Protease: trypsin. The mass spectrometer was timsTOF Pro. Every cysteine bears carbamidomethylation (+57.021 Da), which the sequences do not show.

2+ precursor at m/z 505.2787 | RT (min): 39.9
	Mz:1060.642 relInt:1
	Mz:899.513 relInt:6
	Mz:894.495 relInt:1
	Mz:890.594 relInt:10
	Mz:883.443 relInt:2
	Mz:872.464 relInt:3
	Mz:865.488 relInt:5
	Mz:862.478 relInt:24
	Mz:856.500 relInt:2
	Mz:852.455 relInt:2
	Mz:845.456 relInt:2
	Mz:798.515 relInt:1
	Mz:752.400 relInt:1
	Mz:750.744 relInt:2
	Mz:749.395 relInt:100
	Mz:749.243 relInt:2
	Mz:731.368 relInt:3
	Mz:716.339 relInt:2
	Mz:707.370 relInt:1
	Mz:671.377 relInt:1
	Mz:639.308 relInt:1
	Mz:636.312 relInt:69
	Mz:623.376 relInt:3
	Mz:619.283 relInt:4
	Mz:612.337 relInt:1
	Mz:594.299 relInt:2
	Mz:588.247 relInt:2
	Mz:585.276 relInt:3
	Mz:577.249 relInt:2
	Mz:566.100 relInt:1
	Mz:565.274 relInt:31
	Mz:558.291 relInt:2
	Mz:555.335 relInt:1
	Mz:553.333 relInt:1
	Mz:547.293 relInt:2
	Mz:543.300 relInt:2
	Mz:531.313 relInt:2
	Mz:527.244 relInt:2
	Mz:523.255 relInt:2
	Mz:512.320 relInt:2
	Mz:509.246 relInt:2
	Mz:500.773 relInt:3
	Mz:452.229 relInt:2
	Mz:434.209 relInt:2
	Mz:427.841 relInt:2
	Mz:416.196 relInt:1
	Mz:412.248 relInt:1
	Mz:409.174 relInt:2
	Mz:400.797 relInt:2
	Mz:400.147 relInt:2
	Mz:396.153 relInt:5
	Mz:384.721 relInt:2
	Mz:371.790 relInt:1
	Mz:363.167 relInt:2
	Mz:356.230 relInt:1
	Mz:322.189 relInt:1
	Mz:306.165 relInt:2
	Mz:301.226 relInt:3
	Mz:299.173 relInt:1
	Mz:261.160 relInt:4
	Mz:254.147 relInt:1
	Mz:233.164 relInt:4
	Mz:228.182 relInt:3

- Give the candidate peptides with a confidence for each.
  FLLANEFR, 0.99

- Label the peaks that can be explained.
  [(749.40, "y6"), (636.31, "y5"), (565.27, "y4"), (862.48, "y7"), (233.16, "a2"), (261.16, "b2"), (619.28, "y5-NH3"), (434.21, "y3-NH3"), (845.46, "y7-NH3"), (356.23, "b3-H2O"), (322.19, "y2"), (299.17, "int(LAN)")]